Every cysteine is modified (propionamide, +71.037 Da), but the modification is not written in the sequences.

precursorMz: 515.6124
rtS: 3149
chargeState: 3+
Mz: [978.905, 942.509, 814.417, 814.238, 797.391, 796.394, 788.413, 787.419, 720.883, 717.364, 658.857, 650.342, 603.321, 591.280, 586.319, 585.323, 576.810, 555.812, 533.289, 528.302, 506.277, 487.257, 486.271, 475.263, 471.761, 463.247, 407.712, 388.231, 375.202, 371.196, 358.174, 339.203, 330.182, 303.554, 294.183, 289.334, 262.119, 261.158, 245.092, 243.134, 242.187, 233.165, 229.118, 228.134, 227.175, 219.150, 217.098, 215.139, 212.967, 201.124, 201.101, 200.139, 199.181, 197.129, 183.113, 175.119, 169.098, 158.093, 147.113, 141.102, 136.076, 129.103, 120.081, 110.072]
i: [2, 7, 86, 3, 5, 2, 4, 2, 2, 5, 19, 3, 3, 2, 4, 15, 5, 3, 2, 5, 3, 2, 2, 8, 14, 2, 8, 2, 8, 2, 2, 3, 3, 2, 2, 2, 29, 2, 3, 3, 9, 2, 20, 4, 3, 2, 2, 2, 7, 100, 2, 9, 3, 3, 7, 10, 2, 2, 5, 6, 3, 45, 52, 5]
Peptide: DLFNLKPNQSNVR
Reliability: secure, 99%
Competing matches: none
Mods: none
Precursor error: +3.0 ppm
Matched intensity: 74%
Backbone bonds with an ion: 9 of 12
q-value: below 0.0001
Protein: Solute carrier family 12 member 7 (SLC12A7, A0AAA9RRM0)
Species: Bos taurus
Neutral mass: 1543.815 Da
Identified fragments: 120.081 (F immonium), 158.093 (y1-NH3), 175.119 (y1), 200.139 (int. NL-CO), 201.124 (a2), 228.134 (int. NL), 229.118 (b2), 233.165 (int. LF-CO), 242.187 (int. LK), 261.158 (int. LF), 262.119 (int. FN), 358.174 (b3-H2O), 375.202 (int. LFN), 388.231 (y3), 407.712 (y7 2+), 463.247 (b8-NH3 2+), 471.761 (b8 2+), 475.263 (y4), 528.302 (y9 2+), 576.810 (y10-NH3 2+), 585.323 (y10 2+), 650.342 (y11-NH3 2+), 658.857 (y11 2+), 717.364 (y6), 797.391 (y7-NH3), 814.417 (y7), 942.509 (b8)

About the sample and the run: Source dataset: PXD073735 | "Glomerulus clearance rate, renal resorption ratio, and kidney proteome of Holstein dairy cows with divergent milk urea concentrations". Biological source: Bos taurus. Sample details: strain: German Holstein; material: kidney cortex and medulla; medium: total mixed ration, 15% crude protein. Cleavage enzyme: trypsin. The mass spectrometer was Q Exactive HF.